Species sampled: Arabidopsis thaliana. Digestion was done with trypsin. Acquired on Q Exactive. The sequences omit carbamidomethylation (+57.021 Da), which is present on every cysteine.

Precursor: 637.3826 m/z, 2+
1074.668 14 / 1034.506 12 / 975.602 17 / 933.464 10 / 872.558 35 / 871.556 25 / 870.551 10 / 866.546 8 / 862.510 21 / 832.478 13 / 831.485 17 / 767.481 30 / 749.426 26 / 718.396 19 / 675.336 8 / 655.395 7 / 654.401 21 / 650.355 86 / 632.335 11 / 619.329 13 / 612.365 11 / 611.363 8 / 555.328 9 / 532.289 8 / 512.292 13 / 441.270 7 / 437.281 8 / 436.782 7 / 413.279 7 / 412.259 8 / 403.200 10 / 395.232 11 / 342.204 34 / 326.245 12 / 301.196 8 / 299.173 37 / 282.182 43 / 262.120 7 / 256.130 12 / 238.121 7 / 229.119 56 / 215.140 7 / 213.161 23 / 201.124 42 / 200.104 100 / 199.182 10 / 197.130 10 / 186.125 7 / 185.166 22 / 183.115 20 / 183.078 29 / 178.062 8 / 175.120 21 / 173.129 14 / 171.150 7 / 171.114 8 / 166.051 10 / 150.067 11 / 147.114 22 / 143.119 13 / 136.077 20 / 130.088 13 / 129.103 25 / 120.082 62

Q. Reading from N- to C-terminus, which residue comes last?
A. Lysine, written K.

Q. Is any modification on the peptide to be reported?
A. No modification to report.

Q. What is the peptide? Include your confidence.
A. AQVLLVPSAFTK 0.99

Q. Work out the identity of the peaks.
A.
147.114: y1
395.232: y3
650.355: y6
749.426: y7
862.510: y8
975.602: y9
1074.668: y10
200.104: b2
299.173: b3
412.259: b4
129.103: y1-H2O
130.088: y1-NH3
183.078: b2-NH3
238.121: int PSA-H2O
256.130: int PSA
326.245: int VLL
403.200: int PSAF
120.082: immonium F

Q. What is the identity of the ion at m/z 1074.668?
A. The identity of the m/z 1074.668 peak is y10: the last 10 residues (VLLVPSAFTK), charge 1+.